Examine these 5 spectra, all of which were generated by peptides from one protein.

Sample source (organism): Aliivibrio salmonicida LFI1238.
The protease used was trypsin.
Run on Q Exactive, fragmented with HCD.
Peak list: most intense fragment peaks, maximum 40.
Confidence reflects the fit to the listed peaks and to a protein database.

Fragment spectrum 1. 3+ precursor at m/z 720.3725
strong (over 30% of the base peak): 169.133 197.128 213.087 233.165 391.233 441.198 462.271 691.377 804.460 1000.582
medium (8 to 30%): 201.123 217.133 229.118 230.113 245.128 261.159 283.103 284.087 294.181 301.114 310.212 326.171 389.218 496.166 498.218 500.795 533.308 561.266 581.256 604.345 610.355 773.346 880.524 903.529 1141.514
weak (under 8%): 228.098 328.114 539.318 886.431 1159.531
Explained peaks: 169.13 internal PV-CO, 197.13 internal PV, 201.12 internal LS, 213.09 internal DP, 217.13 internal PF-CO, 229.12 internal DL, 230.11 internal SAA, 233.17 a2, 245.13 internal PF, 261.16 b2, 294.18 y2, 301.11 internal QGD, 310.21 internal PVL, 326.17 internal PDL, 328.11 internal DPD, 389.22 b3, 391.23 y3, 441.20 internal DPDL, 462.27 y4, 498.22 internal PDLDG, 500.80 y10^2, 533.31 y5, 539.32 internal PVLSAA, 561.27 b5, 604.35 y6, 691.38 y7, 773.35 b7, 804.46 y8, 886.43 b8, 903.53 y9, 1000.58 y10, 1141.51 b11-H2O, 1159.53 b11
Shortlist:
1. FIQGDPDLDGTPVLSAAAPFK | 99%

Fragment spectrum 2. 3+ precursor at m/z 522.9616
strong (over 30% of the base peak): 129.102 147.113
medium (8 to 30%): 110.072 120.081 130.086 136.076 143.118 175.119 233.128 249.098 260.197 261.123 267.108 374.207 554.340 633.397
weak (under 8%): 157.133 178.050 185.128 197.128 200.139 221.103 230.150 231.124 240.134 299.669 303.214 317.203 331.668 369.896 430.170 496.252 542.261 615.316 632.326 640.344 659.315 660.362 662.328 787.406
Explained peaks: 110.07 immonium H, 120.08 immonium F, 129.10 y1-H2O, 130.09 y1-NH3, 136.08 immonium Y, 147.11 y1, 230.15 b2, 260.20 y2, 317.20 y5^2, 374.21 internal PYI, 430.17 internal EHY, 496.25 b4, 633.40 y5, 659.32 b5, 660.36 y10-H2O^2
Shortlist:
1. TKEHYFKPYIIK | 99%

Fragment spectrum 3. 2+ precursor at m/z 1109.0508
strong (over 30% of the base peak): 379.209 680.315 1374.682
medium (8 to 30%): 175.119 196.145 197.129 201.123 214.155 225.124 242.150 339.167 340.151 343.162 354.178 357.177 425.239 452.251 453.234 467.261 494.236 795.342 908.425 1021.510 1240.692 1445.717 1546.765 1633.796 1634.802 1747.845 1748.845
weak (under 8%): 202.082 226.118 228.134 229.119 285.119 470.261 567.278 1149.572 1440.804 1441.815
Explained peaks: 175.12 y1, 201.12 internal ID-CO, 202.08 internal NS, 214.16 a2, 225.12 b2-NH3, 226.12 internal PQ, 228.13 internal IN, 229.12 internal ID, 242.15 b2, 339.17 b3-H2O, 340.15 b3-NH3, 343.16 internal DIN, 354.18 internal PQQ, 357.18 b3, 379.21 y3, 452.25 b4-H2O, 453.23 b4-NH3, 467.26 internal PQQL, 470.26 b4, 494.24 y4, 567.28 b5-NH3, 680.32 y5, 795.34 y6, 908.43 y7, 1021.51 y8, 1149.57 y9, 1374.68 y11, 1445.72 y12, 1546.77 y13, 1633.80 y14, 1634.80 y14 iso1, 1747.85 y15, 1748.85 y15 iso1
Shortlist:
1. QIDINSTAPQQLIDWDGFR | 99%

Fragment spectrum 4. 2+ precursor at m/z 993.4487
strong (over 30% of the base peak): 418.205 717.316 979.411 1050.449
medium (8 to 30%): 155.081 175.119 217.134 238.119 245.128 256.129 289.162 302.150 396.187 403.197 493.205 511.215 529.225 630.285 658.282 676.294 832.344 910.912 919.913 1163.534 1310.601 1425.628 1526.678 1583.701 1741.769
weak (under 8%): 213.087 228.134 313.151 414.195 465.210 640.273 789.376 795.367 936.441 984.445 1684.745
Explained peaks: 155.08 internal PG, 175.12 y1, 213.09 internal PD, 217.13 a2, 238.12 internal PGT-H2O, 245.13 b2, 256.13 internal PGT, 289.16 y2, 302.15 b3, 313.15 internal PGTG, 403.20 b4, 414.20 internal PGTGT, 418.21 y3, 529.23 internal PGTGTD, 630.29 y5, 658.28 b7-H2O, 676.29 b7, 717.32 y6, 832.34 y7, 910.91 y17-H2O^2, 919.91 y17^2, 936.44 b9, 979.41 y8, 984.45 parent-H2O^2, 1050.45 y9, 1163.53 y10, 1310.60 y11, 1425.63 y12, 1526.68 y13, 1583.70 y14, 1684.75 y15, 1741.77 y16
Shortlist:
1. FPGTGTDFIAFDSPDENR | 99%

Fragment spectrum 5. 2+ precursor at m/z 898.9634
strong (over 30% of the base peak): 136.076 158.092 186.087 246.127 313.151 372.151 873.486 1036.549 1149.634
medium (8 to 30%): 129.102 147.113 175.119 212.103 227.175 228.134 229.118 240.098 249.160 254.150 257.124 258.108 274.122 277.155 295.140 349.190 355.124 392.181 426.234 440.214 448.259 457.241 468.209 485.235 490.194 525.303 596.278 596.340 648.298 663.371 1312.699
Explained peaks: 129.10 y1-H2O, 136.08 immonium Y, 147.11 y1, 158.09 a2, 186.09 b2, 212.10 internal PN, 229.12 internal DL, 240.10 b3-NH3, 249.16 internal LY-CO, 257.12 b3, 258.11 internal AAD, 277.16 internal LY, 295.14 internal PNT-H2O, 313.15 internal PNT, 349.19 y3, 355.12 b4-NH3, 372.15 b4, 392.18 internal DLY, 426.23 internal PNTL, 448.26 y4, 457.24 a5, 468.21 b5-NH3, 485.24 b5, 525.30 internal PNTLV, 596.34 internal PNTLVA, 648.30 b6, 873.49 y8, 1036.55 y9, 1149.63 y10, 1312.70 y11
Shortlist:
1. NAADLYLYPNTLVAMK | 99%

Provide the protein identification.
2',3'-cyclic-nucleotide 2'-phosphodiesterase/3'-nucleotidase (cpdB, B6ELP1).

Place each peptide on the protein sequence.
TKEHYFKPYIIK (160-171), FIQGDPDLDGTPVLSAAAPFK (403-423), NAADLYLYPNTLVAMK (446-461), QIDINSTAPQQLIDWDGFR (480-498), FPGTGTDFIAFDSPDENR (564-581).

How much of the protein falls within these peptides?
86 of 660 residues, which is 13%.